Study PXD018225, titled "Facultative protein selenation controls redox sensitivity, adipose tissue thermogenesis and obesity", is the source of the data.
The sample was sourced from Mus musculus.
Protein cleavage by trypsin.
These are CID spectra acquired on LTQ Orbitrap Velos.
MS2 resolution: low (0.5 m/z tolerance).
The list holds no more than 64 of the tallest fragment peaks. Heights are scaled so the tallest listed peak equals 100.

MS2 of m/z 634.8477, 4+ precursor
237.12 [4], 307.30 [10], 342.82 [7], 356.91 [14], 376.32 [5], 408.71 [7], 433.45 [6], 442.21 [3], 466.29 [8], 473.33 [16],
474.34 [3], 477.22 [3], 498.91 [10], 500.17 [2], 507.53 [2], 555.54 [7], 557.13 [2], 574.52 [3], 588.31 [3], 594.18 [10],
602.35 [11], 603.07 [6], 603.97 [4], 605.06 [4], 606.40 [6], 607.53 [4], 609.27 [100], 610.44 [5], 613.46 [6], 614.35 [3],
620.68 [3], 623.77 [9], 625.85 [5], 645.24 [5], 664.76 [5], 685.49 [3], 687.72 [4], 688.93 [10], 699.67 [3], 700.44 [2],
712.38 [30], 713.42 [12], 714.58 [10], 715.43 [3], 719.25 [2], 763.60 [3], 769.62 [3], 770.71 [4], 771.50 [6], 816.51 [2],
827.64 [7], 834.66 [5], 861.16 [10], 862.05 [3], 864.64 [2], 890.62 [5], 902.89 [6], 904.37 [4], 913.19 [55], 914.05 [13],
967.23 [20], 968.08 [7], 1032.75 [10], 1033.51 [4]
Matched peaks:
m/z 376.32: y1 +K(+229.16)
m/z 473.33: y2 +P
m/z 827.64: y12^2
m/z 498.91: b7^2
m/z 769.62: b12^2
m/z 602.35: b14^3 +HE
m/z 967.23: b15^2 +E
m/z 1032.75: b16^2 +M
m/z 688.93: b16^3
m/z 474.34: y2 13C
Candidate: (+229.16)-HWGSSVLLVDLTHEEMPK(+229.16)
Match confidence: near certain
PTMs: a TMT 6/10/11-plex tag on the N-terminus and a TMT 6/10/11-plex tag on K18; Formula: C109[13C]8H184N26[15N]2O32S; Monoisotopic mass: 2535.3561 Da; Mass error: +2.2 ppm; Cleavages seen: 7 of 17; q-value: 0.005; Organism: Mus musculus; Order not fixed by the main ion series: H1-V6, L8-T12, H13-E14